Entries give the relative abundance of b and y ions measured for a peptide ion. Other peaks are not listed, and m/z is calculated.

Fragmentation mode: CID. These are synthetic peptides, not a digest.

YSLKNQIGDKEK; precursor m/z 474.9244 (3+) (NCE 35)
147.113 2 y1+
202.629 2 y3++
251.103 13 b2+
276.155 3 y2+
288.653 7 y5++
303.666 2 b5++
345.195 6 y6++
364.187 1 b3+
367.695 16 b6++
404.250 20 y3+
409.224 2 y7++
424.237 7 b7++
452.748 6 b8++
466.246 11 y8++
492.282 2 b4+
510.261 5 b9++
519.277 5 y4+
530.293 20 y9++
574.309 4 b10++
576.299 100 y5+
586.835 55 y10++
606.325 4 b5+
630.351 60 y11++
638.830 27 b11++
689.383 9 y6+
734.383 37 b6+
847.467 2 b7+
931.484 3 y8+
1019.516 2 b9+

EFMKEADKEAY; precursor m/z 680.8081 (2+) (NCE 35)
253.118 17 y2+
277.118 21 b2+
382.161 4 y3+
408.159 13 b3+
426.184 13 b7++
477.232 14 y8++
490.231 6 b8++
510.256 61 y4+
536.254 46 b4+
542.753 47 y9++
554.753 41 b9++
590.271 100 b10++
616.287 50 y10++
625.283 33 y5+
665.296 16 b5+
696.320 33 y6+
736.333 20 b6+
825.362 67 y7+
851.360 59 b7+
953.457 47 y8+
979.455 27 b8+
1084.498 19 y9+
1108.498 14 b9+
1179.535 10 b10+

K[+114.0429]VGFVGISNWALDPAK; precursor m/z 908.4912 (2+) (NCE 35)
315.203 24 y3+
342.214 11 b2+
399.235 5 b3+
430.230 9 y4+
501.256 2 y9++
543.314 7 y5+
546.303 18 b4+
557.798 2 y10++
586.309 4 y11++
601.819 5 b10++
614.351 10 y6+
645.372 51 b5+
693.880 2 b12++
702.393 6 b6+
709.377 2 y13++
737.888 1 y14++
751.394 2 b13++
787.422 5 y15++
799.920 5 b14++
800.430 11 y7+
815.477 32 b7+
835.438 3 b15++
914.473 2 y8+
1001.505 46 y9+
1016.552 6 b9+
1114.589 11 y10+
1171.611 100 y11+
1202.632 51 b10+
1270.679 50 y12+
1273.669 8 b11+
1386.753 11 b12+
1417.747 10 y13+
1474.769 79 y14+
1501.780 33 b13+
1573.837 3 y15+
1669.870 2 b15+

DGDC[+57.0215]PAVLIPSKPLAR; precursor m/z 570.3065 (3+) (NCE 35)
288.083 4 b3+
359.240 1 y3+
384.740 19 y7++
441.282 13 y8++
448.113 10 b4+
456.293 4 y4+
497.824 19 y9++
545.166 2 b5+
547.358 12 y10++
582.877 7 y11++
584.388 1 y5+
616.203 2 b6+
627.313 1 b12++
631.403 100 y12++
671.420 1 y6+
675.840 1 b13++
711.419 25 y13++
715.272 3 b7+
768.473 17 y7+
797.443 10 y15++
828.356 4 b8+
941.440 3 b9+